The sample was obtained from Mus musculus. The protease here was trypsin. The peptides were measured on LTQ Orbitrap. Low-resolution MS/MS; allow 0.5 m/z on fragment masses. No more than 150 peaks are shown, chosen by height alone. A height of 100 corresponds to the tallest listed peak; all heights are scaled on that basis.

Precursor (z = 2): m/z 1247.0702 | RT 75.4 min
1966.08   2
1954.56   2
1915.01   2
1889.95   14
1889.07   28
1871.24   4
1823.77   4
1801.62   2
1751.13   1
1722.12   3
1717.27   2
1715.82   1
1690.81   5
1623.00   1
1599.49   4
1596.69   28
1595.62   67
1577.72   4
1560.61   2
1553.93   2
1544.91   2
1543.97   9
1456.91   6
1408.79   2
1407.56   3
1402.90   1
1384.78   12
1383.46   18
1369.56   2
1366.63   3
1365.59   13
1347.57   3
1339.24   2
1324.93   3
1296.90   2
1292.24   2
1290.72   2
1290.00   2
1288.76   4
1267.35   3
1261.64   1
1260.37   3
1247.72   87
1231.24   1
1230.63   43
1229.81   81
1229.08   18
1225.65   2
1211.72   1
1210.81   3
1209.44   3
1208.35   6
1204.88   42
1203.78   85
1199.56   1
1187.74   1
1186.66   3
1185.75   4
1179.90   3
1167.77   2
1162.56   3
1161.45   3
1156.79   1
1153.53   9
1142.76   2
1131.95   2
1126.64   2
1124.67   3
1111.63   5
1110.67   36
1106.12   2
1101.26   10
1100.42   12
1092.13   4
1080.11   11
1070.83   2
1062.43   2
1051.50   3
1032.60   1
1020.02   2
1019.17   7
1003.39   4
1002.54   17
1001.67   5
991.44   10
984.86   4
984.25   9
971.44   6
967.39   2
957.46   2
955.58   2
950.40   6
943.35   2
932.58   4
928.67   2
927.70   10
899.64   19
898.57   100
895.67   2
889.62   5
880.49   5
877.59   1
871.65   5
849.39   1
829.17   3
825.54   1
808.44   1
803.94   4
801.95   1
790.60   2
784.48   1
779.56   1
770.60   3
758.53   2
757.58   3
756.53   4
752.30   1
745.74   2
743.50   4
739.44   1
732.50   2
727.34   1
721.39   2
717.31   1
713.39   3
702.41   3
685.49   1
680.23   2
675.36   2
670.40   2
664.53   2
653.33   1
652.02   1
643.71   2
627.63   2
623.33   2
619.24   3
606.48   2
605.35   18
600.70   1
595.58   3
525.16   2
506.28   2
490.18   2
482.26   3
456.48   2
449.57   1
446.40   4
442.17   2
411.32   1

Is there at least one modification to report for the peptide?
Yes, as follows: carbamidomethylation on C12.

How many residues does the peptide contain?
The peptide has 23 residues.

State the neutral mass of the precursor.
2492.126 Da [(m/z − 1.00728) × 2].

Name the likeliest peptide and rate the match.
{"MGFGPDPTFSSC[Carbamidomethyl]VPDPPVISEEK": 0.99}

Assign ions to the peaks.
898.57 [y8], 1110.67 [y10], 1456.91 [y13], 1543.97 [y14], 1690.81 [y15], 1889.07 [y17], 1002.54 [y18++], 1153.53 [y21++], 702.41 [b7], 950.40 [b9], 1124.67 [b11], 1383.46 [b13], 1595.62 [b15], 880.49 [y8-H2O], 932.58 [b9-H2O], 1365.59 [b13-H2O], 1577.72 [b15-H2O], 605.35 [b6 or y5], 899.64 [y8 isotope], 1111.63 [y10 isotope], 1366.63 [b13-H2O isotope], 1544.91 [y14 isotope], 1596.69 [b15 isotope], 1889.95 [y17 isotope]